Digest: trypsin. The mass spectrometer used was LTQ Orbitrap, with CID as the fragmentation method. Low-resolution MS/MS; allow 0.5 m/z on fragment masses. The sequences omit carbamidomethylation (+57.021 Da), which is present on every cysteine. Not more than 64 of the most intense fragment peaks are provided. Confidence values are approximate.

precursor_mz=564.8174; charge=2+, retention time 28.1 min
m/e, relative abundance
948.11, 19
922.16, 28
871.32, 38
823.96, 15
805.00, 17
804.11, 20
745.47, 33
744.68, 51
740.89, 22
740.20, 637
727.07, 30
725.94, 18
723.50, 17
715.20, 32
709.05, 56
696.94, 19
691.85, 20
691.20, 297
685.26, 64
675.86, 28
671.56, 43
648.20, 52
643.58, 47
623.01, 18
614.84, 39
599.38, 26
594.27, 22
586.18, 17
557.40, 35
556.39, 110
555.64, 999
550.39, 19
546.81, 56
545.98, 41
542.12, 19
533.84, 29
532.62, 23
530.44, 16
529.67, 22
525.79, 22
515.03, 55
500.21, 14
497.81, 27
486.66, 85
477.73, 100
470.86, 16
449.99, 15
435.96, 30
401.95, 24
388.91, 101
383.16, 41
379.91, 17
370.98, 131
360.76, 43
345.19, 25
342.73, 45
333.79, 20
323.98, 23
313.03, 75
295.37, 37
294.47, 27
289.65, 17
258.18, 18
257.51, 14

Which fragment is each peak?
740.20: y6 | 871.32: y7 | 486.66: y8++ | 388.91: b4 | 599.38: b6 | 477.73: y8-H2O++ | 370.98: b4-H2O | 555.64: precursor-H2O++

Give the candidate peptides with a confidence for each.
VGTMPLQNLR (confident)